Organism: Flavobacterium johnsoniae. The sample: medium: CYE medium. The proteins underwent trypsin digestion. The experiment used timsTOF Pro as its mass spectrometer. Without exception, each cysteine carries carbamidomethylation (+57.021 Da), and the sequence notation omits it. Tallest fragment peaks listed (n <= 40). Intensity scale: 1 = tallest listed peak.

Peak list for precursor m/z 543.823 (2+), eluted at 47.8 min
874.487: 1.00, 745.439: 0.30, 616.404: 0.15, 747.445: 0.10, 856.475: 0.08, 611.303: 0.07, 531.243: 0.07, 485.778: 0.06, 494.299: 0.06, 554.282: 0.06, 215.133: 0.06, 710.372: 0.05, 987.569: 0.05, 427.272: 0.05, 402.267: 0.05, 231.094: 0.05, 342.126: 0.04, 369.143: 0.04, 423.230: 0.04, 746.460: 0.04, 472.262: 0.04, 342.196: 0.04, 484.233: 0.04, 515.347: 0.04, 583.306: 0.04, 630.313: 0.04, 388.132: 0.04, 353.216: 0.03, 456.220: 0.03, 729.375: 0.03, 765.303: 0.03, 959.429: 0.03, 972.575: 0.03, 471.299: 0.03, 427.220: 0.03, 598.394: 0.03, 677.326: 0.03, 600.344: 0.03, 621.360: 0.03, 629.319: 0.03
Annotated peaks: y4 = 402.27, y5 +L = 515.35, y6 +T = 616.40, y7 +E = 745.44, y8 +E = 874.49, y9 +I = 987.57, y9²⁺ = 494.30, b3 +VIE = 342.20, y6-H2O = 598.39, y8-H2O = 856.48, y9-NH3²⁺ = 485.78, b5-H2O = 554.28, int ET = 231.09
Top hit: VIEETLGVVK (secure, 99%)
Chemical formula: C49H87N11O16 | Calculated monoisotopic mass: 1085.6332 Da | Bonds covered: 6 of 9 | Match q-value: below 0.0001 | Taxon: Flavobacterium johnsoniae | Observed mass: 1085.631 Da | Order taken from the database: G7-K10